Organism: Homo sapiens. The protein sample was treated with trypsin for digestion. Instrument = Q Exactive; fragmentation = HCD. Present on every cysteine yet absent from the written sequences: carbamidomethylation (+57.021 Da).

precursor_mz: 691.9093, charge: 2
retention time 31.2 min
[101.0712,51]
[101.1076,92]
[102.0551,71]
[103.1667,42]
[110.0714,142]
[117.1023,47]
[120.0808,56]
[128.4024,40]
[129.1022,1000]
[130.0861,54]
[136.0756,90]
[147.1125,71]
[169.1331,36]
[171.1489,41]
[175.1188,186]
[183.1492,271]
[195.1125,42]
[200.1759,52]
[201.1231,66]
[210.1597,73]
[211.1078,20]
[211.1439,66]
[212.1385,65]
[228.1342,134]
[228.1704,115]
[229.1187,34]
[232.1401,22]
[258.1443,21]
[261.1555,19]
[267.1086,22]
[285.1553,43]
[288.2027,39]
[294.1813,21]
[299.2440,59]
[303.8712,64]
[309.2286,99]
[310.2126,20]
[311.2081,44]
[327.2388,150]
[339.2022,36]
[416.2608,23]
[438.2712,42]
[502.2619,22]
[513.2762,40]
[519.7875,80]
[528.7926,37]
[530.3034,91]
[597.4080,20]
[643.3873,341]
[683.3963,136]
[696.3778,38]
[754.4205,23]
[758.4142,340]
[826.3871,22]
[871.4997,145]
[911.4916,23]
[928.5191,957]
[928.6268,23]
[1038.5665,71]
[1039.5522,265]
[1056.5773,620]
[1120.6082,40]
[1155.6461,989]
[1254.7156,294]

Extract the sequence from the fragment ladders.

The precursor ion (m/z 691.9093, charge 2+) has a neutral mass of 1381.804 Da.

From a start of water plus a proton (19.018), the y ions read from the C-terminal end:
y1 175.1188: +156.1010 = R
y2 288.2027: +113.0839 = L/I
y3 416.2608: +128.0581 = Q
y4 530.3034: +114.0426 = N
y5 643.3873: +113.0839 = L/I
y6 758.4142: +115.0269 = D
y7 871.4997: +113.0855 = L/I
y8 928.5191: +57.0194 = G
y9 1056.5773: +128.0582 = Q
y10 1155.6461: +99.0688 = V
y11 1254.7156: +99.0695 = V
MH+ minus the last y ion: 128.10 = K

From a start of one proton (1.007), the b ions read from the N-terminal end:
b2 228.1704: +227.1631 = possibly K + V
b3 327.2388: +99.0684 = V

The peptide matched here is KVVQGIDLNQIR; its mass is calculated as 1381.804 Da. Telling L from I takes more than these masses.

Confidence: secure
Ions assigned: [(175.1188, "y1"), (288.2027, "y2"), (416.2608, "y3"), (530.3034, "y4"), (643.3873, "y5"), (758.4142, "y6"), (871.4997, "y7"), (928.5191, "y8"), (1056.5773, "y9"), (528.7926, "y9(2+)"), (1155.6461, "y10"), (1254.7156, "y11"), (228.1704, "b2"), (327.2388, "b3"), (513.2762, "y4-NH3"), (911.4916, "y8-NH3"), (1038.5665, "y9-H2O"), (1039.5522, "y9-NH3"), (519.7875, "y9-H2O(2+)"), (210.1597, "b2-H2O"), (211.1439, "b2-NH3"), (309.2286, "b3-H2O"), (310.2126, "b3-NH3"), (438.2712, "b4-NH3"), (101.1076, "a1"), (200.1759, "a2"), (299.2440, "a3"), (683.3963, "parent-NH3(2+)"), (201.1231, "int(ID-CO)"), (228.1342, "int(VQ)"), (229.1187, "int(ID)"), (285.1553, "int(VQG)"), (101.0712, "Imm-Q")]